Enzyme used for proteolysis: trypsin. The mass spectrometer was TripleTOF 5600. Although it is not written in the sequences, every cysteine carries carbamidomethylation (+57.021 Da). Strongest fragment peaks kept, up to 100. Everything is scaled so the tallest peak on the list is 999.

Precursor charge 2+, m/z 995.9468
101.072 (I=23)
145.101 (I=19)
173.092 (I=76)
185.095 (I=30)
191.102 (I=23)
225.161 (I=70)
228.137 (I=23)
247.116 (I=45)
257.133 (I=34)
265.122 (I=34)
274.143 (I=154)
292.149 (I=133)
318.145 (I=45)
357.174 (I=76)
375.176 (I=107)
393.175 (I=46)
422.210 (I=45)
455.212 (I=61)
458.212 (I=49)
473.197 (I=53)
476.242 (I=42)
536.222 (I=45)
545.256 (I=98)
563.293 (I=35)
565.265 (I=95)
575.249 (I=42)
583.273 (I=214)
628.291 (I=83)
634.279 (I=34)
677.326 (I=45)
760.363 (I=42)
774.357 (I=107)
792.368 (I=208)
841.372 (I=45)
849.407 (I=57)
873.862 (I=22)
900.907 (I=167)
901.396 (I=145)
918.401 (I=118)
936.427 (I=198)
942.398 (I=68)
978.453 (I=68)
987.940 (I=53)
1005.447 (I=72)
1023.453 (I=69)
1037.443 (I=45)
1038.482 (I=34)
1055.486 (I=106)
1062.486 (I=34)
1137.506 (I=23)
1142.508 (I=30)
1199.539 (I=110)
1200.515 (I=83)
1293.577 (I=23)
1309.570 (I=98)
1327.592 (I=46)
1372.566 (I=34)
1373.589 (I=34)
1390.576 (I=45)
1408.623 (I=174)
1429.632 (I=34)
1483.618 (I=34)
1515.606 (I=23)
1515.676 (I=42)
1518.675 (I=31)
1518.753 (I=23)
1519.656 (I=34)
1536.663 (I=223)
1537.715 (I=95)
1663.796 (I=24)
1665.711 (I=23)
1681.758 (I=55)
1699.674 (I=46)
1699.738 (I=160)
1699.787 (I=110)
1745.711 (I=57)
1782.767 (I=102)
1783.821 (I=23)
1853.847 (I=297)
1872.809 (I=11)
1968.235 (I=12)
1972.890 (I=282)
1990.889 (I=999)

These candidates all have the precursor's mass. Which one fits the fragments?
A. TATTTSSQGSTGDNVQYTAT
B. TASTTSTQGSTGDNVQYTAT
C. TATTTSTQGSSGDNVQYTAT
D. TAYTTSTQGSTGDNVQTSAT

C

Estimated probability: 0.99
Interpreted peaks: 101.072 is imm Q, 173.092 is b2, 191.102 is y2, 274.143 is b3, 292.149 is y3, 357.174 is b4-H2O, 393.175 is QYT internal, 455.212 is y4, 476.242 is b5, 545.256 is b6-H2O, 565.265 is y5-H2O, 583.273 is y5, 774.357 is b8-H2O, 792.368 is b8, 849.407 is b9, 918.401 is b10-H2O, 936.427 is b10, 1005.447 is b11-H2O, 1023.453 is b11, 1037.443 is y10-H2O, 1062.486 is b12-H2O, 1142.508 is y11, 1199.539 is y12, 1309.570 is b14, 1327.592 is y13, 1408.623 is b15, 1515.676 is y15, 1518.675 is b16-H2O, 1519.656 is b16-NH3, 1536.663 is b16, 1681.758 is b17-H2O, 1699.738 is b17, 1782.767 is b18-H2O, 1853.847 is b19-H2O, 1872.809 is y19-NH3, 1990.889 is p